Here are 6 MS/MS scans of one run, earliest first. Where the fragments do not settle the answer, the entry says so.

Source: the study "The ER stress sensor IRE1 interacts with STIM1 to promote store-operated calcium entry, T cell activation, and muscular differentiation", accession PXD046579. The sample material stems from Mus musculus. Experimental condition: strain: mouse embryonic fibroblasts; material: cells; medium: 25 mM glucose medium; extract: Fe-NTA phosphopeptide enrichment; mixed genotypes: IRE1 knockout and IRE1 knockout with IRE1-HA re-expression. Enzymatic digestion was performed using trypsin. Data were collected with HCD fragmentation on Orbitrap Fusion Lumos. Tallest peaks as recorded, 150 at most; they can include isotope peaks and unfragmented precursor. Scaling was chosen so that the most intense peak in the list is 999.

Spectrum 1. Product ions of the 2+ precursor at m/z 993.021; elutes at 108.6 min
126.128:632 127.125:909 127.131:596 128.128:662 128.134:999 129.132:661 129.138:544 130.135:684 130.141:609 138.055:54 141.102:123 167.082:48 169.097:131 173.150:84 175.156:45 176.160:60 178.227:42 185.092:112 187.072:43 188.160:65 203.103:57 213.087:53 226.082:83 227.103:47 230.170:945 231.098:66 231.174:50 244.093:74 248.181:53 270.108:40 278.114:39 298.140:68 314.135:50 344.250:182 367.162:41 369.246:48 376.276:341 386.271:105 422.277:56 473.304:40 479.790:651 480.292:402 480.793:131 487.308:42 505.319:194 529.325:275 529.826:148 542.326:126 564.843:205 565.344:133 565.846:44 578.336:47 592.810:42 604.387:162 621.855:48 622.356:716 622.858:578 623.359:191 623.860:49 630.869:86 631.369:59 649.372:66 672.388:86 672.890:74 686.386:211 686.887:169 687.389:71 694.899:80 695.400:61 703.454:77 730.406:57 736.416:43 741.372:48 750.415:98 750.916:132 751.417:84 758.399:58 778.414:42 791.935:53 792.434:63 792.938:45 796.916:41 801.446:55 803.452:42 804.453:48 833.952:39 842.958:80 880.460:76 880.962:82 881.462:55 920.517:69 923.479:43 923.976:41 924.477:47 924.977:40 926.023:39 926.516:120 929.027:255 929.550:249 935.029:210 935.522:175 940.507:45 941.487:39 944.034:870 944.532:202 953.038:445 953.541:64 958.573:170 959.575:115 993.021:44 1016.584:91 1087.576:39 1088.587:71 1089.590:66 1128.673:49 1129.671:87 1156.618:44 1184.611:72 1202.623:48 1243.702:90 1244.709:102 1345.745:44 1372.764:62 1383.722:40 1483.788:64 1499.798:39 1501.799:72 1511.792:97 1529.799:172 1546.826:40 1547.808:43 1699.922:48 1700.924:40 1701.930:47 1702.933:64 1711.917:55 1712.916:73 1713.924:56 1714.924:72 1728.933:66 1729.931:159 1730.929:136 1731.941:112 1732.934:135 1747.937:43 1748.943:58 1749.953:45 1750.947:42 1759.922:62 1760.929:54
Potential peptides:
1) (tmt)-RSS(ph)SELSPEVVEK(tmt) (prob. 60%)
2) (tmt)-RS(ph)SSELSPEVVEK(tmt) (prob. 25%)
3) (tmt)-RSSS(ph)ELSPEVVEK(tmt) (prob. 10%)
The site of the modification is ambiguous.
Peak annotations (top candidate): tag reporter 126.128; tag reporter 127.125; tag reporter 127.131; tag reporter 128.128; tag reporter 128.134; tag reporter 129.132; tag reporter 129.138; tag reporter 130.135; tag reporter 130.141; whole tag 230.170; whole tag 13C 231.174; int SPE 314.135; y(1) 376.276; b(1) 386.271; b(2) 473.304; y(2)-H2O 487.308; y(2) 505.319; b(3)-H3PO4 542.326; b(9)-H3PO4 2+ 592.810; y(3) 604.387; y(4) 703.454; b(5)-H3PO4 758.399; y(6) 929.550; precursor-H3PO4 2+ 944.034; precursor-H3PO4 2+ 13C 944.532; precursor 2+ 993.021; y(7) 1016.584; y(8) 1129.671; b(9)-H3PO4 1184.611; y(10) 1345.745; y(12)-H3PO4 1501.799; b(12)-H3PO4 1511.792

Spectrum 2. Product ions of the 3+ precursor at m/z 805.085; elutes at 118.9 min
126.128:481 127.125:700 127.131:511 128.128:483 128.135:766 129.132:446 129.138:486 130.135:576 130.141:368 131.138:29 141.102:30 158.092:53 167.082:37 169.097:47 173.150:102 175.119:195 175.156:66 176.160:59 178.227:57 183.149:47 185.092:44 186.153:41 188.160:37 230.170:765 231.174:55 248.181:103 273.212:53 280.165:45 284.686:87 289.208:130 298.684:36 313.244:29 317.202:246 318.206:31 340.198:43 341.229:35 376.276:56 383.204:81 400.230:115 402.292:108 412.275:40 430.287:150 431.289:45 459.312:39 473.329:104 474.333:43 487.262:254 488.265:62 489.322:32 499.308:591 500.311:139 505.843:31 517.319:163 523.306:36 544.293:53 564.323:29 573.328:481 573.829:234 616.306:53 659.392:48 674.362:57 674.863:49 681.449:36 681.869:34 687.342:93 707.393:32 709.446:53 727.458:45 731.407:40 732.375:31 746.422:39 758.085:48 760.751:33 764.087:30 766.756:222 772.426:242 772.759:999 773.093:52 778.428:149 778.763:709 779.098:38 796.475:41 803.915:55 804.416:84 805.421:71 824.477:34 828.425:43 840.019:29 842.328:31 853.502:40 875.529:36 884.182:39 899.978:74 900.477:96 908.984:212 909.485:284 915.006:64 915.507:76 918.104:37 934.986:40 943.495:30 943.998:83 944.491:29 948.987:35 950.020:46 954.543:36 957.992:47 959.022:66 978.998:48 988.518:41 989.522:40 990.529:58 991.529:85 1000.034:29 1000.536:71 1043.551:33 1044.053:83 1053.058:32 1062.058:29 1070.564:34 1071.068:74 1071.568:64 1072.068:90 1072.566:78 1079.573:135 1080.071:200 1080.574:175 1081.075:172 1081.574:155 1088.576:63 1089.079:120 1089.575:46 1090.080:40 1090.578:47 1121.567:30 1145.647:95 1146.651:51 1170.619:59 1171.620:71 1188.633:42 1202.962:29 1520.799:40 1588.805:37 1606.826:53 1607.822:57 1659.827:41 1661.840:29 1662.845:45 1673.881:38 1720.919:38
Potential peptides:
1) (tmt)-SLS(ph)PLSGTTDTK(tmt)AESPAGR (prob. 75%)
2) (tmt)-SLSPLS(ph)GTTDTK(tmt)AESPAGR (prob. 15%)
The site of the modification is ambiguous.
Peak annotations (top candidate): tag reporter 126.128; tag reporter 127.125; tag reporter 127.131; tag reporter 128.128; tag reporter 128.135; tag reporter 129.132; tag reporter 129.138; tag reporter 130.135; tag reporter 130.141; tag reporter 131.138; y(1)-NH3 158.092; y(1) 175.119; whole tag 230.170; whole tag 13C 231.174; a(1) 289.208; b(1) 317.202; b(1) 13C 318.206; y(4)-NH3 383.204; y(4) 400.230; a(2) 402.292; b(2)-H2O 412.275; b(2) 430.287; b(2) 13C 431.289; y(5) 487.262; y(5) 13C 488.265; b(3)-H3PO4 499.308; b(3)-H3PO4 13C 500.311; y(9)-H2O 2+ 564.323; y(9) 2+ 573.328; y(9) 2+ 13C 573.829; y(6) 616.306; int TK(tmt)AE 659.392; y(7) 687.342; b(5)-H3PO4 709.446; precursor-H3PO4 3+ 772.426; b(6)-H3PO4 796.475; b(7)-H3PO4 853.502; y(16)-H2O 2+ 899.978; y(16)-NH3 2+ 900.477; y(16) 2+ 908.984; y(16) 2+ 13C 909.485; b(14)-H3PO4 2+ 915.006; b(14)-H3PO4 2+ 13C 915.507; y(17)-H3PO4 2+ 943.495; b(8)-H3PO4 954.543; y(18)-H3PO4 2+ 1000.034; y(9) 1145.647; y(9) 13C 1146.651; b(10)-H3PO4 1170.619; b(10)-H3PO4 13C 1171.620; y(14)-H2O 1588.805; y(14) 1606.826; y(14) 13C 1607.822

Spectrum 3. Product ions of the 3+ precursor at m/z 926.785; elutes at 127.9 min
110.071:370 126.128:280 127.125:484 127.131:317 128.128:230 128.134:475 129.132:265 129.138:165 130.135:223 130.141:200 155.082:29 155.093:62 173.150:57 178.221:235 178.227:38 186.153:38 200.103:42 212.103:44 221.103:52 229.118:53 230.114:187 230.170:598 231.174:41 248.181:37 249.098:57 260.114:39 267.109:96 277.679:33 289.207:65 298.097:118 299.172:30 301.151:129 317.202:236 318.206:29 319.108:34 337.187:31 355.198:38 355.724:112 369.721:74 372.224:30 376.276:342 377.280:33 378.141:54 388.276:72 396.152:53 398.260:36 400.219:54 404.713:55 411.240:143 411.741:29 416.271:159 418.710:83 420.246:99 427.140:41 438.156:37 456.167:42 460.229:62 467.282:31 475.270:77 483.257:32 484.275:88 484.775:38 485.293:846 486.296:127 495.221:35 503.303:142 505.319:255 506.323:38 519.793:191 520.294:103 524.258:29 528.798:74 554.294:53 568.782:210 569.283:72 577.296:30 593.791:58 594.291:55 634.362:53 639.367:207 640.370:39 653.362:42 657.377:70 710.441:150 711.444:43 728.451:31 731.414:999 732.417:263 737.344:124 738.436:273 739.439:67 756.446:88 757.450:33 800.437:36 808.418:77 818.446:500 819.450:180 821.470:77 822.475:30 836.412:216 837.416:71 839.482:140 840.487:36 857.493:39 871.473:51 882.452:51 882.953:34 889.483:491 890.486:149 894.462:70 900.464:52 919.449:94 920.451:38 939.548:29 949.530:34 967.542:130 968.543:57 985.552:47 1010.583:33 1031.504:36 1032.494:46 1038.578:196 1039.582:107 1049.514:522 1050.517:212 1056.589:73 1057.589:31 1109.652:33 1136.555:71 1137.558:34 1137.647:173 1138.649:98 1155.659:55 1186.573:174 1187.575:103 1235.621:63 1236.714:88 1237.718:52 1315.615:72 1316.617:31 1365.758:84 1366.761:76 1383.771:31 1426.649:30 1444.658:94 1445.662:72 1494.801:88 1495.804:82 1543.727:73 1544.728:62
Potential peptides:
1) (tmt)-SVS(ph)PGVTQAVVEEHC(cam)ASPEEK(tmt) (prob. 99%)
Peak annotations: immonium H 110.071; tag reporter 126.128; tag reporter 127.125; tag reporter 127.131; tag reporter 128.128; tag reporter 128.134; tag reporter 129.132; tag reporter 129.138; tag reporter 130.135; tag reporter 130.141; int PG 155.082; int QA 200.103; int TQ-H2O 212.103; int VE 229.118; int TQ 230.114; whole tag 230.170; whole tag 13C 231.174; int EH-H2O 249.098; int EH 267.109; a(1) 289.207; int HC(cam) 298.097; int QAV 299.172; int TQA 301.151; b(1) 317.202; b(1) 13C 318.206; int C(cam)AS 319.108; int PGVT 355.198; y(1) 376.276; y(1) 13C 377.280; int EEH-H2O 378.141; a(2) 388.276; int EEH 396.152; b(2)-H2O 398.260; int VTQA 400.219; b(2) 416.271; int EHC(cam) 427.140; int HC(cam)AS 456.167; int PGVTQ 483.257; b(3)-H3PO4 485.293; b(3)-H3PO4 13C 486.296; int VEEH 495.221; y(2) 505.319; y(2) 13C 506.323; int PGVTQA 554.294; y(8) 2+ 593.791; y(8) 2+ 13C 594.291; y(3) 634.362; b(5)-H3PO4 639.367; b(5)-H3PO4 13C 640.370; y(4) 731.414; y(4) 13C 732.417; b(5) 737.344; b(6)-H3PO4 738.436; b(6)-H3PO4 13C 739.439; y(5)-H2O 800.437; a(6) 808.418; y(5) 818.446; y(5) 13C 819.450; b(6) 836.412; b(6) 13C 837.416; b(7)-H3PO4 839.482; b(7)-H3PO4 13C 840.487; y(6)-H2O 871.473; y(6) 889.483; y(6) 13C 890.486; b(7)-H2O 919.449; b(7)-H2O 13C 920.451; b(8)-H3PO4 967.542; b(8)-H3PO4 13C 968.543; y(7)-H2O 1031.504; y(7)-NH3 1032.494; b(9)-H3PO4 1038.578; b(9)-H3PO4 13C 1039.582; y(7) 1049.514; y(7) 13C 1050.517; b(9) 1136.555; b(9) 13C 1137.558; b(10)-H3PO4 1137.647; b(10)-H3PO4 13C 1138.649; y(8) 1186.573; y(8) 13C 1187.575; b(10) 1235.621; b(11)-H3PO4 1236.714; b(11)-H3PO4 13C 1237.718; y(9) 1315.615; y(9) 13C 1316.617; b(12)-H3PO4 1365.758; b(12)-H3PO4 13C 1366.761; y(10)-H2O 1426.649; y(10) 1444.658; y(10) 13C 1445.662; b(13)-H3PO4 1494.801; b(13)-H3PO4 13C 1495.804; y(11) 1543.727; y(11) 13C 1544.728

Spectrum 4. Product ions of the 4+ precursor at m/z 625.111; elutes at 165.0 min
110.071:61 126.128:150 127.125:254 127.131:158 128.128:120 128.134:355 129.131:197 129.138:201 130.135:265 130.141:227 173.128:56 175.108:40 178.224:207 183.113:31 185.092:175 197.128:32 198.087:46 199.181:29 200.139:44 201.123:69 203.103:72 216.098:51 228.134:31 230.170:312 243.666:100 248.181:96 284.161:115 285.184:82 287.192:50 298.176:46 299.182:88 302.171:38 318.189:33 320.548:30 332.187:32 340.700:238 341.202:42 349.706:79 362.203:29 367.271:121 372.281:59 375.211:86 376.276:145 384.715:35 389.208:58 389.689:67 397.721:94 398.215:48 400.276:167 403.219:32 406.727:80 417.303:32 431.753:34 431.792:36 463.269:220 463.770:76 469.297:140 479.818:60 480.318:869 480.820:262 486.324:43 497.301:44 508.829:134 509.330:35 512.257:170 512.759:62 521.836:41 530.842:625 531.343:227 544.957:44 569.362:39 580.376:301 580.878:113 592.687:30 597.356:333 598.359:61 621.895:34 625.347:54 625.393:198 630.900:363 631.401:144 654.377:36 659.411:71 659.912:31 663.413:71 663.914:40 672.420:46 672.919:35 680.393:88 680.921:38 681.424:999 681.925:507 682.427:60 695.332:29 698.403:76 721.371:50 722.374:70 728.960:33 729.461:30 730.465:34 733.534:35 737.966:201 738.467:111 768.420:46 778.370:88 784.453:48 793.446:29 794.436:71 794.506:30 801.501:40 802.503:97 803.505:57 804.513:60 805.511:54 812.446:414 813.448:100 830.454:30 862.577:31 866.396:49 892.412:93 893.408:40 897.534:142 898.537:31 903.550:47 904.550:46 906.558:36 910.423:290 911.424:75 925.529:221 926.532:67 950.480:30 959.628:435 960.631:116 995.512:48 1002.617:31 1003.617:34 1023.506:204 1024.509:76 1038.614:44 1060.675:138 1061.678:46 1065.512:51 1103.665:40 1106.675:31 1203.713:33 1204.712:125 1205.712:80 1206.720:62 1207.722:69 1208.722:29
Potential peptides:
1) (tmt)-GIS(ph)QTNLITTVTPEK(tmt)K(tmt) (prob. 99%)
Peak annotations: tag reporter 126.128; tag reporter 127.125; tag reporter 127.131; tag reporter 128.128; tag reporter 128.134; tag reporter 129.131; tag reporter 129.138; tag reporter 130.135; tag reporter 130.141; int TV-CO 173.128; int TT-CO 175.108; int TV-H2O 183.113; int TT-H2O 185.092; int TN-H2O 198.087; int NL-CO 200.139; int TV 201.123; int TT 203.103; int TN 216.098; int NL 228.134; whole tag 230.170; int TTV-H2O 284.161; b(1) 287.192; int VTP 298.176; int TTV 302.171; y(4) 3+ 320.548; y(2) 2+ 367.271; a(2) 372.281; y(1) 376.276; b(2) 400.276; int TTVT 403.219; y(3) 2+ 431.792; b(3)-H3PO4 469.297; y(4) 2+ 480.318; y(4) 2+ 13C 480.820; y(5)-H2O 2+ 521.836; y(5) 2+ 530.842; y(5) 2+ 13C 531.343; y(6) 2+ 580.376; y(6) 2+ 13C 580.878; b(4)-H3PO4 597.356; b(4)-H3PO4 13C 598.359; y(7)-H2O 2+ 621.895; y(7) 2+ 630.900; y(7) 2+ 13C 631.401; y(8)-H2O 2+ 672.420; y(8)-H2O 2+ 13C 672.919; y(8) 2+ 681.424; y(8) 2+ 13C 681.925; y(8) 2+ 13C2 682.427; b(4) 695.332; b(5)-H3PO4 698.403; y(9)-H2O 2+ 728.960; y(9)-H2O 2+ 13C 729.461; y(2) 733.534; y(9) 2+ 737.966; y(9) 2+ 13C 738.467; b(5)-H2O 778.370; y(10) 2+ 794.506; b(6)-H3PO4 812.446; b(6)-H3PO4 13C 813.448; y(3) 862.577; b(6)-H2O 892.412; b(6)-H2O 13C 893.408; b(6) 910.423; b(6) 13C 911.424; b(7)-H3PO4 925.529; b(7)-H3PO4 13C 926.532; y(4) 959.628; y(4) 13C 960.631; a(7) 995.512; b(7) 1023.506; b(7) 13C 1024.509; b(8)-H3PO4 1038.614; y(5) 1060.675; y(5) 13C 1061.678

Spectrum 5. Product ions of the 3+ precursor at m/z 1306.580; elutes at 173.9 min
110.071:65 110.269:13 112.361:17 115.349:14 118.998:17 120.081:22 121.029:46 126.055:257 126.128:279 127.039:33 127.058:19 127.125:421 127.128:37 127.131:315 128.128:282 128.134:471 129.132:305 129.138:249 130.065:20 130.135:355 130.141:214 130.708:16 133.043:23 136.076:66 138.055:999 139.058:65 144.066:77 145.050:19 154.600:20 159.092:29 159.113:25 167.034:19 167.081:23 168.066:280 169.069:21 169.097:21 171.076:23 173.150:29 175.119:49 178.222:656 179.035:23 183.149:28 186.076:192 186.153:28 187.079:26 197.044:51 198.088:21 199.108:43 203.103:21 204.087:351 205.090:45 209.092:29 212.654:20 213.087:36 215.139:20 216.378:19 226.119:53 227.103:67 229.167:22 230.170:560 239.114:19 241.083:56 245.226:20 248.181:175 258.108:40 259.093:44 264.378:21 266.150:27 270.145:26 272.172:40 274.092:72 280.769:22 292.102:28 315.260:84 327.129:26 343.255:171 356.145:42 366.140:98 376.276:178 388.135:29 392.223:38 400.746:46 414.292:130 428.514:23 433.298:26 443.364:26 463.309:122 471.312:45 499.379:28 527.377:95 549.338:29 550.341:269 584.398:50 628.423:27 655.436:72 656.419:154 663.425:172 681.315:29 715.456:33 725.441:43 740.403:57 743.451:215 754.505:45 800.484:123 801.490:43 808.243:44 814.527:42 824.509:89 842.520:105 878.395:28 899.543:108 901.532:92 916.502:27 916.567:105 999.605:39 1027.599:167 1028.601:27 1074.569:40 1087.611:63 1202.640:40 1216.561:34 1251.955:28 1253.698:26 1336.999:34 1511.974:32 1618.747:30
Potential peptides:
1) (tmt)-IALESVGQPEEQM(ox)ESGNC(cam)S(ph)GGDDDWTHLSSK(tmt) (prob. 55%)
2) (tmt)-IALESVGQPEEQM(ox)ES(ph)GNC(cam)SGGDDDWTHLSSK(tmt) (prob. 40%)
The site of the modification is ambiguous.
Peak annotations (top candidate): immonium H 110.071; tag reporter 126.128; tag reporter 127.125; tag reporter 127.128; tag reporter 127.131; tag reporter 128.128; tag reporter 128.134; tag reporter 129.132; tag reporter 129.138; tag reporter 130.135; tag reporter 130.141; immonium C(cam) 133.043; immonium W 159.092; whole tag 230.170; a(1) 315.260; b(1) 343.255; int PEE 356.145; y(1) 376.276; y(5) 2+ 400.746; b(2) 414.292; y(2) 463.309; a(3) 499.379; b(3) 527.377; y(3) 550.341; a(4) 628.423; b(4) 656.419; y(4) 663.425; a(5) 715.456; b(5)-H2O 725.441; b(5) 743.451; y(5) 800.484; y(5) 13C 801.490; a(6) 814.527; b(6)-H2O 824.509; b(6) 842.520; b(7) 899.543; y(6) 901.532; a(8) 999.605; b(8) 1027.599; b(8) 13C 1028.601; y(7) 1087.611; y(8) 1202.640; b(10) 1253.698

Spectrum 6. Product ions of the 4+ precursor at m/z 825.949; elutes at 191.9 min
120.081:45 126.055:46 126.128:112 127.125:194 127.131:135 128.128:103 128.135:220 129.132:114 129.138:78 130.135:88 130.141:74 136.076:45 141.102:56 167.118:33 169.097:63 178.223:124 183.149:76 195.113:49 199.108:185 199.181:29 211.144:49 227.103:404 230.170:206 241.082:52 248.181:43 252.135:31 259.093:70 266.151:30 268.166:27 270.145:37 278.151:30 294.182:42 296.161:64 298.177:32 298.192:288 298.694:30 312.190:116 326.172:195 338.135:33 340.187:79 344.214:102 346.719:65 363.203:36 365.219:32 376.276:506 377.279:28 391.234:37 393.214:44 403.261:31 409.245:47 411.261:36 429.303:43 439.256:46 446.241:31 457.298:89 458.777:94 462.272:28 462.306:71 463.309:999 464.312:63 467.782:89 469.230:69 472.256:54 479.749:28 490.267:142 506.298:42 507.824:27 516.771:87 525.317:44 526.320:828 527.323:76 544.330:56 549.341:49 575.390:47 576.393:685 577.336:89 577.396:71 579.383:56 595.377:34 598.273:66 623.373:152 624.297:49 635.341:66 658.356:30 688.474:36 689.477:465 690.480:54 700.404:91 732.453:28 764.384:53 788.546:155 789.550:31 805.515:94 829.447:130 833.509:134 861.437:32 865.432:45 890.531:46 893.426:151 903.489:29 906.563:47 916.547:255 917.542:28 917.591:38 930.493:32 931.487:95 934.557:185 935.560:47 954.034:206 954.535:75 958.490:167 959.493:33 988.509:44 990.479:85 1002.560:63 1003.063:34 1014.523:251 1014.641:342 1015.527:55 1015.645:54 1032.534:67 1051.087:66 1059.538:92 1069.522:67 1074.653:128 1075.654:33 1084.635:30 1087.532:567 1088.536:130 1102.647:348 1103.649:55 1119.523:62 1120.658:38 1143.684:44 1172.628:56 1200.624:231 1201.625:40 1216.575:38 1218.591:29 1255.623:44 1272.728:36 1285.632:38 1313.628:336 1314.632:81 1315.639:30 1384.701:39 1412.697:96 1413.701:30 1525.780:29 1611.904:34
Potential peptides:
1) (tmt)-NLS(ph)PPLTPAPPPPTPLEEEPEVLLSK(tmt) (prob. 99%)
Peak annotations: tag reporter 126.128; tag reporter 127.125; tag reporter 127.131; tag reporter 128.128; tag reporter 128.135; tag reporter 129.132; tag reporter 129.138; tag reporter 130.135; tag reporter 130.141; int PA-CO 141.102; int PP-CO 167.118; int PA 169.097; int PL-CO 183.149; int PP 195.113; int TP 199.108; int PL 211.144; int EP 227.103; whole tag 230.170; int EE-H2O 241.082; int TPA-H2O 252.135; int EE 259.093; int PAP 266.151; int TPA 270.145; int PPT-H2O 278.151; int PLT-H2O 294.182; int PPT 296.161; int PLT 312.190; int PEV 326.172; int PLE 340.187; b(1) 344.214; int PAPP 363.203; y(1) 376.276; y(1) 13C 377.279; int PPPT 393.214; int PPLT 409.245; a(2) 429.303; int PEVL 439.256; b(2) 457.298; y(2) 463.309; y(2) 13C 464.312; int PLEE 469.230; int PPPPT 490.267; int PPLTP 506.298; y(7) 2+ 507.824; b(3)-H3PO4 526.320; b(3)-H3PO4 13C 527.323; y(3) 576.393; int PPLTPA 577.336; y(3) 13C 577.396; int PLEEE 598.273; b(4)-H3PO4 623.373; b(3) 624.297; int PPTPLE 635.341; y(4) 689.477; y(4) 13C 690.480; y(5) 788.546; y(5) 13C 789.550; b(6)-H3PO4 833.509; a(6) 903.489; y(6) 917.591; b(6) 931.487; b(7)-H3PO4 934.557; b(7)-H3PO4 13C 935.560; y(15) 2+ 954.034; y(15) 2+ 13C 954.535; y(16) 2+ 1002.560; y(16) 2+ 13C 1003.063; b(7)-H2O 1014.523; y(7) 1014.641; b(7)-H2O 13C 1015.527; y(7) 13C 1015.645; b(7) 1032.534; y(17) 2+ 1051.087; b(9)-H3PO4 1102.647; b(9)-H3PO4 13C 1103.649; y(8) 1143.684; a(9) 1172.628; b(9) 1200.624; b(9) 13C 1201.625; y(9) 1272.728; y(12) 1611.904